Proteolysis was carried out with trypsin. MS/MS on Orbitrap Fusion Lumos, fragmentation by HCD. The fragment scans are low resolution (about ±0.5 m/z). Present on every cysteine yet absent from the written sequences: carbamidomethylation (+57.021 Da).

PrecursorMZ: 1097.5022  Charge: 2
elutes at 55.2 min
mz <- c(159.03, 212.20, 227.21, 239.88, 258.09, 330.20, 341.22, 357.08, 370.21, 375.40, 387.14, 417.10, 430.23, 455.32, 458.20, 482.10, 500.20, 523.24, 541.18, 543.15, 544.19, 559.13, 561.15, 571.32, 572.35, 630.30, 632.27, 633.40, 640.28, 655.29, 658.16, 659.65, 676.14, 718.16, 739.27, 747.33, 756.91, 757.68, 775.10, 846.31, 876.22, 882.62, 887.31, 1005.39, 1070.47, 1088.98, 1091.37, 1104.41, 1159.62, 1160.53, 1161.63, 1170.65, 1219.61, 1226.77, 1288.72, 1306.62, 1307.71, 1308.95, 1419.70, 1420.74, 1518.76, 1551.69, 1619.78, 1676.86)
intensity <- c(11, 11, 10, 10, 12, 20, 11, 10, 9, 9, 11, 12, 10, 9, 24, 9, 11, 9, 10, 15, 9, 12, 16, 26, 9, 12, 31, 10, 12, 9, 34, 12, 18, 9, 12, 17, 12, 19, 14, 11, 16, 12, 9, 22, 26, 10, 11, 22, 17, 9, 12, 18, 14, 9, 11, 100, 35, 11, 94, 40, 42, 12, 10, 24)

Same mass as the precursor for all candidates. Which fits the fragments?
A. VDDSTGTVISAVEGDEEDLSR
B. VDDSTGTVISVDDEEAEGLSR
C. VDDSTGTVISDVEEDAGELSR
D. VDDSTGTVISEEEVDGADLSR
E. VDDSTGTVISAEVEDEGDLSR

Answer: C
Matching the b and y ions to the spectrum gives 11 for A, 14 for B, 17 for C, 13 for D and 11 for E.

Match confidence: almost certain, 99%
Labelled peaks:
* 375.40 = y3
* 561.15 = y5
* 632.27 = y6
* 747.33 = y7
* 876.22 = y8
* 1005.39 = y9
* 1104.41 = y10
* 1219.61 = y11
* 1306.62 = y12
* 1419.70 = y13
* 1518.76 = y14
* 1619.78 = y15
* 1676.86 = y16
* 330.20 = b3
* 417.10 = b4
* 676.14 = b7
* 775.10 = b8
* 500.20 = b5-18
* 658.16 = b7-18
* 633.40 = y6 M+1
* 1307.71 = y12 M+1
* 1420.74 = y13 M+1